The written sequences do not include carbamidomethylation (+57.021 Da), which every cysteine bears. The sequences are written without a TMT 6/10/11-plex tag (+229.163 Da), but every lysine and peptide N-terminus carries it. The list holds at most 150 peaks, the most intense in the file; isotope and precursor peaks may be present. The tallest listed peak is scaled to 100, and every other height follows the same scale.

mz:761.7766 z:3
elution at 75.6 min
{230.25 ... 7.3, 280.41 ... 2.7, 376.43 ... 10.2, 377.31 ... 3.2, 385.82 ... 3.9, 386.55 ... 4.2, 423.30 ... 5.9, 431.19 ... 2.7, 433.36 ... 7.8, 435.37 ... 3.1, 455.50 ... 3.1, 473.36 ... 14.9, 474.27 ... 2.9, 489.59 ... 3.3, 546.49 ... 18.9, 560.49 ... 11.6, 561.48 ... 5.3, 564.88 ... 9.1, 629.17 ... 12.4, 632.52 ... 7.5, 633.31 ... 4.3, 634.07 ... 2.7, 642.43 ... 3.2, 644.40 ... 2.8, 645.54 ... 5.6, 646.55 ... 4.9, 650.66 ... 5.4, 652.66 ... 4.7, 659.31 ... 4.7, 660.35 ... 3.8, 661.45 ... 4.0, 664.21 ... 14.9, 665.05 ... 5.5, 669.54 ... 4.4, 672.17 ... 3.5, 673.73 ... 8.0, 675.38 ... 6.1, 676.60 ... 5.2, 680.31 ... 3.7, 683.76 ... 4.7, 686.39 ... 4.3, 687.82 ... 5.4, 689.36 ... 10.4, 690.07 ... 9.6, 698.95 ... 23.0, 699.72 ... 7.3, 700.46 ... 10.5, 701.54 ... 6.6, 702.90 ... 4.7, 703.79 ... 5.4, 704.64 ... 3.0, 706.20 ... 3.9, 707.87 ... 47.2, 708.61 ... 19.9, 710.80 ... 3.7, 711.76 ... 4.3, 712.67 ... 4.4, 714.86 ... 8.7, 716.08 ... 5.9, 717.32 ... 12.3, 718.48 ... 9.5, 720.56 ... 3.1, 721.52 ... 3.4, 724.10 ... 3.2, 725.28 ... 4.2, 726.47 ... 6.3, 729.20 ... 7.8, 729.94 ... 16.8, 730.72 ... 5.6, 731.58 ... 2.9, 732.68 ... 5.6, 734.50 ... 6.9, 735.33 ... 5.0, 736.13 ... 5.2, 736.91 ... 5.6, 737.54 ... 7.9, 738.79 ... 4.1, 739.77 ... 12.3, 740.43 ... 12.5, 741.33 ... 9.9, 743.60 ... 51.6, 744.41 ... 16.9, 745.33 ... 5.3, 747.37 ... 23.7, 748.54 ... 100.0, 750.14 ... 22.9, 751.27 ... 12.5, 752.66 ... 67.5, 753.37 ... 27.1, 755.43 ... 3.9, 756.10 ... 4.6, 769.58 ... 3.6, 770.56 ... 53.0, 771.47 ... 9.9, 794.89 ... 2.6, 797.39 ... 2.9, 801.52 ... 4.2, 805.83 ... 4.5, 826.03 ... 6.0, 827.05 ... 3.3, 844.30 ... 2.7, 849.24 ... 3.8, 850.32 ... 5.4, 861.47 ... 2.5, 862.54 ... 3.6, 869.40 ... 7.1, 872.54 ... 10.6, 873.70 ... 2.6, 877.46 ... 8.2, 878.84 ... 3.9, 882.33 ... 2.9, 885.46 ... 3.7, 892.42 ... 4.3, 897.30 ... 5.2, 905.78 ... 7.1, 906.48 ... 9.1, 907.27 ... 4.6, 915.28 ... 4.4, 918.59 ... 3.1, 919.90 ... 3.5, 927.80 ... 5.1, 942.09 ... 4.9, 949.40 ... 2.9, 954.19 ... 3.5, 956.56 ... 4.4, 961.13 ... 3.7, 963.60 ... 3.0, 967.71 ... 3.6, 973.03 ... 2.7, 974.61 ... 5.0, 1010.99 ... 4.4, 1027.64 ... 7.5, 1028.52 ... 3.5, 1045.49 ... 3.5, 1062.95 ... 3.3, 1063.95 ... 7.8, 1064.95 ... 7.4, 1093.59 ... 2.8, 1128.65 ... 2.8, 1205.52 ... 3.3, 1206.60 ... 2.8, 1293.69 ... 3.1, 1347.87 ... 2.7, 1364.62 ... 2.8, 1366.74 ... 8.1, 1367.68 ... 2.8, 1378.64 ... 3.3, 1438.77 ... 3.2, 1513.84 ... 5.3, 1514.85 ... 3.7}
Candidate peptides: {"EKEPGEQASVPLSPK": "very high, 99%"}
Modifications: only the fixed ones
Molecular formula: C93[13C]12H174N21[15N]3O31
Precursor error: -0.5 ppm
Bond coverage: 9 of 14
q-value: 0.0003
Protein: Huntingtin (HTT, P42858)
Measured neutral mass: 2282.308 Da
Peaks accounted for:
y(1): 376.43
y(1) M+1: 377.31
y(2): 473.36
y(2) M+1: 474.27
y(3): 560.49
y(3) M+1: 561.48
b(6)^2: 564.88
b(7)^2: 629.17
b(8)^2: 664.21
y(4): 673.73
b(9)-H2O^2: 698.95
b(9)^2: 707.87
b(10)-H2O^2: 748.54
y(5)-H2O: 752.66
y(5): 770.56
y(5) M+1: 771.47
b(13)^2: 906.48
y(8): 1027.64
y(8) M+1: 1028.52
b(6): 1128.65
b(10): 1513.84
b(10) M+1: 1514.85

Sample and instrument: This sample is of Homo sapiens origin. For digestion, trypsin was used. Fragment spectra were generated by CID and measured on Orbitrap Fusion Lumos. Fragments were measured at unit resolution, so match them within 0.5 m/z.